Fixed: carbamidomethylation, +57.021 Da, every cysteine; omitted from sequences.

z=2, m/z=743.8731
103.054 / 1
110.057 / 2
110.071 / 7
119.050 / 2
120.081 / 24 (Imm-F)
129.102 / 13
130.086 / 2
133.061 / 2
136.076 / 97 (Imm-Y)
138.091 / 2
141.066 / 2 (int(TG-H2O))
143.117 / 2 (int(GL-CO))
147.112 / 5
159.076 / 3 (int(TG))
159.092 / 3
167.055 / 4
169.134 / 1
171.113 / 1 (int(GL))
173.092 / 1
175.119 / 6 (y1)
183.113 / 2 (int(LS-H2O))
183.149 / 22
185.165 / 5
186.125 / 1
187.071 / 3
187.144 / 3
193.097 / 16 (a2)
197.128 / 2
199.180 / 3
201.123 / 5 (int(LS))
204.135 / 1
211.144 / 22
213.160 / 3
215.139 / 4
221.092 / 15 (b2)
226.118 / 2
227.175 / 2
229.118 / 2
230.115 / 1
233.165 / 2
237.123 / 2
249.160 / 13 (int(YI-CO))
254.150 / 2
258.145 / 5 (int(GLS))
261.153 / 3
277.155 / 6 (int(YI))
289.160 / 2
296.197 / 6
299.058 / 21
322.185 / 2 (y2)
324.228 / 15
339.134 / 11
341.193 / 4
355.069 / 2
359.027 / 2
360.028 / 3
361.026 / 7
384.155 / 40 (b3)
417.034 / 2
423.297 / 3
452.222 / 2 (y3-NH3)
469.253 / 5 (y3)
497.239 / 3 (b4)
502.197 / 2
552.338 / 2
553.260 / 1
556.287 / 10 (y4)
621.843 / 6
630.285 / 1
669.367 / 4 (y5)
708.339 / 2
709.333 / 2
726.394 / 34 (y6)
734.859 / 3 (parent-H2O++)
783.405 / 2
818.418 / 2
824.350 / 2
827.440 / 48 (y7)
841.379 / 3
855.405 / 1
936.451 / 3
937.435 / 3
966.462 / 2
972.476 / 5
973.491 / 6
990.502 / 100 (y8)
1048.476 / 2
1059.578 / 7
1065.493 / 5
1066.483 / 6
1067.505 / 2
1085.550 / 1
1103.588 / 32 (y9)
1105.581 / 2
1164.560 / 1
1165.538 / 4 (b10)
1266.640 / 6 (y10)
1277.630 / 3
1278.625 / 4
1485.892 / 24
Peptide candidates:
  GYYIYTGLSFFR	99%
PTMs: none
Calculated monoisotopic mass: 1485.7293 Da
Error: +1.6 ppm
Share of listed intensity explained: 61%
Cleavages seen: 10 of 11
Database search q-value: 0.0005

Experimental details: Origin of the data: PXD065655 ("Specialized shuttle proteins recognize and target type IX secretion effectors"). The sample was taken from Flavobacterium johnsoniae. Conditions of this sample: strain: CJ1827 (streptomycin-resistant derivative of ATCC 17061); material: cell lysate; medium: Casitone Yeast Extract (CYE); extract: anti-GFP co-immunoprecipitation after DSSO cross-linking. The peptides result from digestion with trypsin. Measured on Q Exactive Plus. Fragment peaks have been charge-reduced to 1+ wherever their charge could be determined.